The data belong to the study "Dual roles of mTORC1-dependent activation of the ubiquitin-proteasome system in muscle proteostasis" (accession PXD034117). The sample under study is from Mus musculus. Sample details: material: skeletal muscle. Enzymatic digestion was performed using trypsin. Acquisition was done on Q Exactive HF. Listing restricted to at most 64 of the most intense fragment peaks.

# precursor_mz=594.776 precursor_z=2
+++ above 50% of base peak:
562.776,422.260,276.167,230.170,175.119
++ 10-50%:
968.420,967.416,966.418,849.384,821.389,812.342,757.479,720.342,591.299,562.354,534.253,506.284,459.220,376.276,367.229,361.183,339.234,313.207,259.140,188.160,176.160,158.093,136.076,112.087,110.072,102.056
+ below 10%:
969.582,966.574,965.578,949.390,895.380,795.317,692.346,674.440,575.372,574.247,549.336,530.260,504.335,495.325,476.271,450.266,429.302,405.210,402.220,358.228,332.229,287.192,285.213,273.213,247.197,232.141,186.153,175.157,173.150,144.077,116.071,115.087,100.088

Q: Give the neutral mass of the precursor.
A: 1187.537 Da, the result of (m/z minus 1.00728) times 2.

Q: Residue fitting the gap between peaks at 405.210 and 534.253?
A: Observed difference: 129.043. Matching residue: glutamate (E). Residue mass: 129.043.

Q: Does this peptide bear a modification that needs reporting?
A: Yes, report a TMT 6/10/11-plex tag on the N-terminus and oxidation on M1.

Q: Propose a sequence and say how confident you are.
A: [+229.1629]-M[+15.9949]YDEETR
Chance of being right: 99%
Competing matches: none close

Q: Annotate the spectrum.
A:
y1: 175.119
y2: 276.167
y3: 405.210
y4: 534.253
y6: 812.342
y1-NH3: 158.093
y2-NH3: 259.140
y6-NH3: 795.317
b2-CH4SO: 476.271
b3-CH4SO: 591.299
b4-CH4SO: 720.342
b5-CH4SO: 849.384
p-CH4SO²⁺: 562.776
imm E: 102.056
imm R-NH3: 112.087
imm Y: 136.076
cleaved tag: 230.170

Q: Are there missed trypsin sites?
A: There are none.